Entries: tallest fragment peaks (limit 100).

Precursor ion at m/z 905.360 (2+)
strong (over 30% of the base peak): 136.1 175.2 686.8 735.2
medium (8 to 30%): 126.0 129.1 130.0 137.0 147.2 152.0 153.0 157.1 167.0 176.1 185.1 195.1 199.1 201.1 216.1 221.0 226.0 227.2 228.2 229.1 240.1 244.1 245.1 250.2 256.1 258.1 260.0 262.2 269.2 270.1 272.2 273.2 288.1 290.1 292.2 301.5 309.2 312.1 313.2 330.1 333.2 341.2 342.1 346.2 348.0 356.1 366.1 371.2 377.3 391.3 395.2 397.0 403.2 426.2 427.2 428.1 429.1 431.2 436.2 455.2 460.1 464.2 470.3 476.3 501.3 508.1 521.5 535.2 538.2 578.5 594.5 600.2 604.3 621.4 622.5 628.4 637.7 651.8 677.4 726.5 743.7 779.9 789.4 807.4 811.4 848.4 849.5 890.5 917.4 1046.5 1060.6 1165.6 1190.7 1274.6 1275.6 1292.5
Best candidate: NEPPPMES(ph)PFQGEDR (prob. 99%)
Chemical formula: C73H109N20O30PS; Calculated monoisotopic mass: 1808.7077 Da; Matched intensity: 26%; Bond coverage: 9 of 14; Protein match: Transient receptor potential cation channel subfamily V member 2 (Trpv2, Q9WTR1); Neutral mass: 1808.705 Da; Order taken from the database: N1-E2, M6-S8, P9-F10, G12-E13
Interpreted peaks:
175.2,y1
290.1,y2
476.3,y4
604.3,y5
848.4,y7
1275.6,y10
686.8,y11²⁺
244.1,b2
341.2,b3
535.2,b5
157.1,y1-H2O
272.2,y2-H2O
917.4,y8-H3PO4
1046.5,y9-H3PO4
1274.6,y11-H3PO4
226.0,b2-H2O
216.1,a2
735.2,y12²⁺ or y13-H3PO4²⁺

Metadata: The sample material stems from Mus musculus. The measurements were made on Orbitrap Fusion Lumos. Expect fragment mass errors of up to 0.5 m/z.